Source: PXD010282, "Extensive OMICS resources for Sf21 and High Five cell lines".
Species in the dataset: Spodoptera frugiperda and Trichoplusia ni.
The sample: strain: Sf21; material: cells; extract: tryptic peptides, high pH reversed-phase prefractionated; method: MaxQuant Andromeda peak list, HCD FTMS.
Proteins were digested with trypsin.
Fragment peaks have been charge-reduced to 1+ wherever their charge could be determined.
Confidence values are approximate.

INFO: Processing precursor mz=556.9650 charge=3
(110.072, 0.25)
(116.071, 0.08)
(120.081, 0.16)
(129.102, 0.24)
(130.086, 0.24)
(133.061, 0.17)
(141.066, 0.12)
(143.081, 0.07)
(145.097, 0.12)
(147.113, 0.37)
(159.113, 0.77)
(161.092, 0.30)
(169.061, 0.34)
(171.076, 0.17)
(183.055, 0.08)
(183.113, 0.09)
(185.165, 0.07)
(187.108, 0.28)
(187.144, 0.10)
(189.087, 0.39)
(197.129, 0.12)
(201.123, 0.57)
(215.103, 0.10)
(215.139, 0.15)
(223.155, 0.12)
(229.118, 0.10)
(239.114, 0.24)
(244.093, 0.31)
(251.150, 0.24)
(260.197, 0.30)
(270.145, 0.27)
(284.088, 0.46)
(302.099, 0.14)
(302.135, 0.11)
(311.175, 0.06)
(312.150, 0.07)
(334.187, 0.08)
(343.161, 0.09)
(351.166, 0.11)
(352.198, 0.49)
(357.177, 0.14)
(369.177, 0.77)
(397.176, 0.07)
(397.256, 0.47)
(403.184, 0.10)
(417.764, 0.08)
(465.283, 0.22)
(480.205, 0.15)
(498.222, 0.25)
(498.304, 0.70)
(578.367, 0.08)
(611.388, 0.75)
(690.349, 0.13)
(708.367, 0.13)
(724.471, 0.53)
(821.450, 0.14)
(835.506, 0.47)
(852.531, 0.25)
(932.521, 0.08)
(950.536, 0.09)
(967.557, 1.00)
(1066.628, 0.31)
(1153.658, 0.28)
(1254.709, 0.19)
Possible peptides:
- EGDITSVDQLLTHIK: 0.99
Elemental formula: C72H121N19O26
Calculated monoisotopic mass: 1667.8730 Da
Measured neutral mass: 1667.873 Da
Order taken from the database: E1-D3
Ion assignments: 147.113 y1, 260.197 y2, 397.256 y3, 498.304 y4, 611.388 y5, 724.471 y6, 852.531 y7, 967.557 y8, 1066.628 y9, 1153.658 y10, 1254.709 y11, 302.099 b3, 129.102 y1-H2O, 130.086 y1-NH3, 835.506 y7-NH3, 417.764 y7-H2O²⁺, 950.536 y8-NH3, 169.061 b2-H2O, 284.088 b3-H2O, 397.176 b4-H2O, 498.222 b5-H2O, 159.113 SV-CO internal, 161.092 TS-CO internal, 171.076 TS-H2O internal, 187.108 SV internal, 187.144 IT-CO internal, 189.087 TS internal, 197.129 IT-H2O internal, 201.123 DI-CO internal, 215.103 VD internal, 215.139 IT internal, 223.155 HI-CO internal, 229.118 DI internal, 239.114 TH internal, 244.093 DQ internal, 251.150 HI internal, 302.135 SVD internal, 334.187 LTH-H2O internal, 343.161 VDQ internal, 352.198 LTH internal, 357.177 DQL internal, 403.184 TSVD internal, 465.283 LLTH internal, 110.072 imm H